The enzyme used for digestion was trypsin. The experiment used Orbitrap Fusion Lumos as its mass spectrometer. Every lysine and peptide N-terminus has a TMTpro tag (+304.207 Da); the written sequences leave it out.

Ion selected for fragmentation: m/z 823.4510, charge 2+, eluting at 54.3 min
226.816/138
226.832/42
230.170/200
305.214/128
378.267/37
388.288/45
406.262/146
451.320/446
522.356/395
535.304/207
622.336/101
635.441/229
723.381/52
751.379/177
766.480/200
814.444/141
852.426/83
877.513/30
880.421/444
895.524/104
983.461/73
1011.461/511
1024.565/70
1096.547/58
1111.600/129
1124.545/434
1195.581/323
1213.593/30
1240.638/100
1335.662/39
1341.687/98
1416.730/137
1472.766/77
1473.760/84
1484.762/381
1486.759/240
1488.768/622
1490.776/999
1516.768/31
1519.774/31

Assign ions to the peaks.
y1 +K 451.320; y2 +A 522.356; y3 +L 635.441; y4 +M 766.480; y5 +E 895.524; y6 +E 1024.565; y7 +S 1111.600; y8 +E 1240.638; b1 +T 406.262; b2 +E 535.304; b3 +S 622.336; b4 +E 751.379; b5 +E 880.421; b6 +M 1011.461; b7 +L 1124.545; b8 +A 1195.581; y5-H2O 877.513; a1 378.267; a4 723.381; a5 852.426; a6 983.461; a7 1096.547; p-H2O^2+ 814.444; intact tag 305.214

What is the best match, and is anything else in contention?
  TESEEMLAK [0.99]

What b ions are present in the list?
b1, b2, b3, b4, b5, b6, b7 and b8.

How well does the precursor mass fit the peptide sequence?
The calculated value is m/z 823.4518, and the resulting error is -0.9 ppm.